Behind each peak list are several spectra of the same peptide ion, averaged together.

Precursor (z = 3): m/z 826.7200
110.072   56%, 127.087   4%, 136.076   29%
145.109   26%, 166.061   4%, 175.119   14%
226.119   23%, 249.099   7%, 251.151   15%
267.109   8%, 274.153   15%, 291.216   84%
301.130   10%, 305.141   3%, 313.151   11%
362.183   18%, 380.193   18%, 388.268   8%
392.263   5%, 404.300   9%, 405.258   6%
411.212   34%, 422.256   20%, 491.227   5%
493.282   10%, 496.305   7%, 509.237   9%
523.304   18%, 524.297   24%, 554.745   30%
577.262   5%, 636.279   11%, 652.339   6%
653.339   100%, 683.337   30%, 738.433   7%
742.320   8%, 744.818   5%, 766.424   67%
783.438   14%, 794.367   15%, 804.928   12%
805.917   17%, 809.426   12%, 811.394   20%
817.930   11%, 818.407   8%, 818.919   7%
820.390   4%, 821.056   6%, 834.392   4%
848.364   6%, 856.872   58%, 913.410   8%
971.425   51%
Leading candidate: [iTRAQ4plex]-EHLEIPQSEYHC[Carbamidomethyl]QC[Carbamidomethyl]TMK[iTRAQ4plex], probability 99%
PTMs: an iTRAQ 4-plex tag on the N-terminus, carbamidomethylation on C12, carbamidomethylation on C14 and an iTRAQ 4-plex tag on K17; Formula: C99[13C]6H164N28[15N]2O33S3; Bond coverage: 13 of 16; Protein: Proliferating cell nuclear antigen 2 (PCNA2, Q7KQJ9); Position in protein: 129-145
Annotated peaks:
H immonium: 110.072
Y immonium: 136.076
cleaved tag: 145.109
internal PQ: 226.119
internal HL: 251.151
b1: 274.153
y1: 291.216
internal YH: 301.130
internal PQS: 313.151
internal HLE-H2O: 362.183
internal HLE: 380.193
b2: 411.212
y2: 422.256
internal HLEI: 493.282
a3: 496.305
y3: 523.304
b3: 524.297
y7 2+: 554.745
y8 2+: 636.279
b4: 653.339
y4: 683.337
a5: 738.433
internal PQSEYH: 742.320
b5: 766.424
y5-NH3: 794.367
y5: 811.394
b12 2+: 834.392
y12-NH3 2+: 848.364
y12 2+: 856.872
y13 2+: 913.410
y6: 971.425

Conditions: The biological source of the sample is Plasmodium falciparum. Ions fragmented via HCD.